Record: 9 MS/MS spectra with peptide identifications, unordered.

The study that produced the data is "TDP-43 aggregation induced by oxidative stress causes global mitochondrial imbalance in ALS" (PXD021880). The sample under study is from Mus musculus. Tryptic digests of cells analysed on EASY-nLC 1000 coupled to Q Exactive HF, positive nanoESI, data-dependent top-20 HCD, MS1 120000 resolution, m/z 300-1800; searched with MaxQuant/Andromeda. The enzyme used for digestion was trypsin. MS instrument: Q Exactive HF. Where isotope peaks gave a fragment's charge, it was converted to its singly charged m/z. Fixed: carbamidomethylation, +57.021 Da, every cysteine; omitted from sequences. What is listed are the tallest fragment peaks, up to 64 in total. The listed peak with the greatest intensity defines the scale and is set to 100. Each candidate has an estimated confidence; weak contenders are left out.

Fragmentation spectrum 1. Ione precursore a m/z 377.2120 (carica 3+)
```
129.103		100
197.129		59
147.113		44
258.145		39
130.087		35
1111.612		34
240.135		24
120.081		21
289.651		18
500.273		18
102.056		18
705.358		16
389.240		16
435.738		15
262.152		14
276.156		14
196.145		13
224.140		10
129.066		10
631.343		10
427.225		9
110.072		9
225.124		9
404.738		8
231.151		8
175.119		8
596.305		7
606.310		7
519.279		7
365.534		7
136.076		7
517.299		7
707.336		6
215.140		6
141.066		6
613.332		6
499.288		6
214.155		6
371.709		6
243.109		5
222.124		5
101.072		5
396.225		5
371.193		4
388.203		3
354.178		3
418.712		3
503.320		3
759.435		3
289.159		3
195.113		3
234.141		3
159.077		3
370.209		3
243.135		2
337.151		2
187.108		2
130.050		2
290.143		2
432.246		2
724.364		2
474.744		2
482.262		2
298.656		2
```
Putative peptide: QLEKNQLEK (0.99)
Mods: none
Calculated monoisotopic mass: 1128.6139 Da
Observed mass: 1128.614 Da
Ions assigned: 147.11 (y(1)); 276.16 (y(2)); 389.24 (y(3)); 517.30 (y(4)); 631.34 (y(5)); 759.44 (y(6)); 371.19 (b(3)); 499.29 (b(4)); 613.33 (b(5)); 129.10 (y(1)-H2O); 130.09 (y(1)-NH3); 258.15 (y(2)-H2O); 500.27 (y(4)-NH3); 371.71 (y(6)-NH3^2); 435.74 (y(7)-H2O^2); 224.14 (b(2)-H2O); 225.12 (b(2)-NH3); 482.26 (b(4)-NH3); 596.31 (b(5)-NH3); 298.66 (b(5)-NH3^2); 724.36 (b(6)-NH3); 101.07 (a(1)); 214.16 (a(2)); 102.06 (immonium E)

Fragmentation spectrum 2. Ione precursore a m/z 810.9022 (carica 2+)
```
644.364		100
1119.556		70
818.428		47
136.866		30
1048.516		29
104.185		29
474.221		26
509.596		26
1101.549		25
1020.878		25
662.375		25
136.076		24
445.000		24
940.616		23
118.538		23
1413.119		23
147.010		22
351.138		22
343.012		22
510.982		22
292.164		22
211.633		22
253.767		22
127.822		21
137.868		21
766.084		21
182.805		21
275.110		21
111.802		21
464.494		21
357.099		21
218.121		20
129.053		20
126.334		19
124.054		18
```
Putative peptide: VSDSLATESSPAVETK (0.90)
Mods: none
Calculated monoisotopic mass: 1619.7890 Da
Observed mass: 1619.790 Da
Ions assigned: 644.36 (y(6)); 818.43 (y(8)); 1048.52 (y(10)); 1119.56 (y(11)); 1101.55 (y(11)-H2O)

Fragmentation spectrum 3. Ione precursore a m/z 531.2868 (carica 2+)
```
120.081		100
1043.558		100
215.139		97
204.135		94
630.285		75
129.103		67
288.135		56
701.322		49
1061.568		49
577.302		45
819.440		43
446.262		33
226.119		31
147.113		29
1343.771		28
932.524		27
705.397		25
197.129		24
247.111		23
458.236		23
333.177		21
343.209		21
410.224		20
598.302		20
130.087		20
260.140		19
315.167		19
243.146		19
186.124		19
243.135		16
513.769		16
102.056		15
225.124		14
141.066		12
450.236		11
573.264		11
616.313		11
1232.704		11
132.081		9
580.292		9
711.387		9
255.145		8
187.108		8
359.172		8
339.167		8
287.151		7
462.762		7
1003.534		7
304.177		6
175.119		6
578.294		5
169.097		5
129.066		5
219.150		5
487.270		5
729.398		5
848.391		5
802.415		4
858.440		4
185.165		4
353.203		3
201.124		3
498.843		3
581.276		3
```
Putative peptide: ELNKMLEGK (0.99)
Mods: none
Calculated monoisotopic mass: 1060.5587 Da
Observed mass: 1060.559 Da
Ions assigned: 147.11 (y(1)); 204.14 (y(2)); 333.18 (y(3)); 446.26 (y(4)); 577.30 (y(5)); 705.40 (y(6)); 353.20 (y(6)^2); 819.44 (y(7)); 410.22 (y(7)^2); 932.52 (y(8)); 243.14 (b(2)); 616.31 (b(5)); 729.40 (b(6)); 858.44 (b(7)); 458.24 (b(8)^2); 129.10 (y(1)-H2O); 130.09 (y(1)-NH3); 186.12 (y(2)-H2O); 187.11 (y(2)-NH3); 315.17 (y(3)-H2O); 802.42 (y(7)-NH3); 225.12 (b(2)-H2O); 339.17 (b(3)-H2O); 598.30 (b(5)-H2O); 711.39 (b(6)-H2O); 102.06 (a(1)); 215.14 (a(2)); 1061.57 (precursor); 243.15 (int. NK); 487.27 (int. LNKM)

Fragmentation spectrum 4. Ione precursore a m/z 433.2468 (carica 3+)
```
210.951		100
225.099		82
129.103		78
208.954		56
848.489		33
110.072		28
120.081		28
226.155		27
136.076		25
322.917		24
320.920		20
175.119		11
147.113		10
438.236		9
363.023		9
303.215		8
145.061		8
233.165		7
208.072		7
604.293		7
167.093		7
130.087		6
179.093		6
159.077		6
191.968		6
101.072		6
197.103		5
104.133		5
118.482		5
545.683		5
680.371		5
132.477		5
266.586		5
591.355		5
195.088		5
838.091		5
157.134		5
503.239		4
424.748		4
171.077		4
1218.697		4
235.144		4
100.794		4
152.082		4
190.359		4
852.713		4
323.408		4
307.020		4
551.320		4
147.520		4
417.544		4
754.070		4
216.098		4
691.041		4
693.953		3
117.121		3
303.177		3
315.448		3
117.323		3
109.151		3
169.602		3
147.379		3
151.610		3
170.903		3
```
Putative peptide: SHPKPSLLYQK (0.99)
Mods: none
Calculated monoisotopic mass: 1296.7190 Da
Observed mass: 1296.719 Da
Ions assigned: 147.11 (y(1)); 438.24 (y(3)); 551.32 (y(4)); 848.49 (y(7)); 424.75 (y(7)^2); 225.10 (b(2)); 129.10 (y(1)-H2O); 130.09 (y(1)-NH3); 197.10 (a(2)); 101.07 (immonium Q); 110.07 (immonium H); 136.08 (immonium Y)

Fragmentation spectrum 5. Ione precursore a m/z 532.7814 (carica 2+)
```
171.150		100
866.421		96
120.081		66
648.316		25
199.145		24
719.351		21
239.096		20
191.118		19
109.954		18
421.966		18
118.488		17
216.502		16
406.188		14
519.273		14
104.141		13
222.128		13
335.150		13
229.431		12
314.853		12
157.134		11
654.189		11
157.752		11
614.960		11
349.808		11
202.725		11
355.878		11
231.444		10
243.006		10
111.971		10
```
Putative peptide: VVFAELACR (0.99)
Mods: only the fixed ones
Calculated monoisotopic mass: 1063.5485 Da
Observed mass: 1063.548 Da
Ions assigned: 335.15 (y(2)); 406.19 (y(3)); 519.27 (y(4)); 648.32 (y(5)); 719.35 (y(6)); 866.42 (y(7)); 199.15 (b(2)); 171.15 (a(2)); 120.08 (immonium F)

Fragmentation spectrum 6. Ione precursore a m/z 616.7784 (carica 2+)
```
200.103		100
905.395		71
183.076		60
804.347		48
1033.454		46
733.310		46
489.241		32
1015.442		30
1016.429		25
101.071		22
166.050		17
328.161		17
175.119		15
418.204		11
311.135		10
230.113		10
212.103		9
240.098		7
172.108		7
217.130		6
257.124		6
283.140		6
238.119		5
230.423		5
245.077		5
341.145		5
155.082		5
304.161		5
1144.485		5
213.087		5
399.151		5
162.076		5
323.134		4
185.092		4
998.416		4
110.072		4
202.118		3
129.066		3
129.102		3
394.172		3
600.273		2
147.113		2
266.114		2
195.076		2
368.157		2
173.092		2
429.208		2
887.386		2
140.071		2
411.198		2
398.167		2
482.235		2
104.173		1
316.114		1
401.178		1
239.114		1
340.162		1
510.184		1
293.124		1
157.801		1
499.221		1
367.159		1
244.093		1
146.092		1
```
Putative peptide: AQGPSTTEDNGR (0.90)
Mods: none
Calculated monoisotopic mass: 1231.5429 Da
Observed mass: 1231.542 Da
Ions assigned: 175.12 (y(1)); 1033.45 (y(10)); 200.10 (b(2)); 257.12 (b(3)); 1015.44 (y(10)-H2O); 1016.43 (y(10)-NH3); 1144.49 (y(11)-NH3); 183.08 (b(2)-NH3); 239.11 (b(3)-H2O); 240.10 (b(3)-NH3); 172.11 (a(2)); 155.08 (int. GP); 185.09 (int. PS); 245.08 (int. ED); 283.14 (int. QGP); 101.07 (immonium Q)

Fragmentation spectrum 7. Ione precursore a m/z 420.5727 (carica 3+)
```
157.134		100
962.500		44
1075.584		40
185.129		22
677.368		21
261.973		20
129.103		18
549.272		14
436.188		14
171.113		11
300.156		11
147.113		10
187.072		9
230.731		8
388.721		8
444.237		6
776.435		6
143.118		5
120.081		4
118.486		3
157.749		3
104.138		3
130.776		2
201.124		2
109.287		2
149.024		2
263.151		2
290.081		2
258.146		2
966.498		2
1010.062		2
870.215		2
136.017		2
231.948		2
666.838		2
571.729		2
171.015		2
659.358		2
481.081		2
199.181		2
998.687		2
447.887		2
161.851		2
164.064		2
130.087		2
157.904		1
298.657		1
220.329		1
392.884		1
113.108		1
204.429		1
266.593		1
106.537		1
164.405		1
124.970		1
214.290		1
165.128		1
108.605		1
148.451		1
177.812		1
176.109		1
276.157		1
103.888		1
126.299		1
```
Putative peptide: AILGEVKLCEK (0.99)
Mods: only the fixed ones
Calculated monoisotopic mass: 1258.6955 Da
Observed mass: 1258.696 Da
Ions assigned: 147.11 (y(1)); 276.16 (y(2)); 436.19 (y(3)); 549.27 (y(4)); 677.37 (y(5)); 776.44 (y(6)); 388.72 (y(6)^2); 962.50 (y(8)); 1075.58 (y(9)); 185.13 (b(2)); 129.10 (y(1)-H2O); 130.09 (y(1)-NH3); 258.15 (y(2)-H2O); 659.36 (y(5)-H2O); 444.24 (y(7)-H2O^2); 157.13 (a(2)); 143.12 (int. LG-CO); 171.11 (int. LG); 187.07 (int. GE); 290.08 (int. CE); 300.16 (int. LGE)

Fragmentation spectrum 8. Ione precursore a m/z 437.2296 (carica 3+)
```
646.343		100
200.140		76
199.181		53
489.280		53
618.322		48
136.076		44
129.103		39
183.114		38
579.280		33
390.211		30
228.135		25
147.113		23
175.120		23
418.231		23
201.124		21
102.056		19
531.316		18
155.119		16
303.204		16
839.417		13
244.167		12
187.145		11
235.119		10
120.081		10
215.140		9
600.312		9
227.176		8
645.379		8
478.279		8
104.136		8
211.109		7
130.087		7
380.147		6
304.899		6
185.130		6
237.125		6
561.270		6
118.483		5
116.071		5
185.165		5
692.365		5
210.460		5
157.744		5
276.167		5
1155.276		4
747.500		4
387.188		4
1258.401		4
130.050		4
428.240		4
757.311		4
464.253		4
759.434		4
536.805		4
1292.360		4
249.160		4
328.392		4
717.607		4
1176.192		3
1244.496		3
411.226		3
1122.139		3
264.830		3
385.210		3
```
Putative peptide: KATYDIEVNTR (0.99)
Mods: none
Calculated monoisotopic mass: 1308.6674 Da
Observed mass: 1308.667 Da
Ions assigned: 175.12 (y(1)); 276.17 (y(2)); 390.21 (y(3)); 489.28 (y(4)); 618.32 (y(5)); 200.14 (b(2)); 464.25 (b(4)); 579.28 (b(5)); 692.37 (b(6)); 600.31 (y(5)-H2O); 183.11 (b(2)-NH3); 561.27 (b(5)-H2O); 380.15 (int. TYD); 102.06 (immonium E); 136.08 (immonium Y)

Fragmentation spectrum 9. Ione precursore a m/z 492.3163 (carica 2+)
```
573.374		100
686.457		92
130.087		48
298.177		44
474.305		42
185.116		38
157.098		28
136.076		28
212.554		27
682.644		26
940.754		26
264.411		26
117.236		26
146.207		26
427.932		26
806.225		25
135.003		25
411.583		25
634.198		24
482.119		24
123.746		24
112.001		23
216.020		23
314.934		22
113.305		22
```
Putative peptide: SPILVTVVR (0.90)
Mods: none
Calculated monoisotopic mass: 982.6175 Da
Observed mass: 982.618 Da
Ions assigned: 474.31 (y(4)); 573.37 (y(5)); 686.46 (y(6)); 298.18 (b(3)); 157.10 (a(2))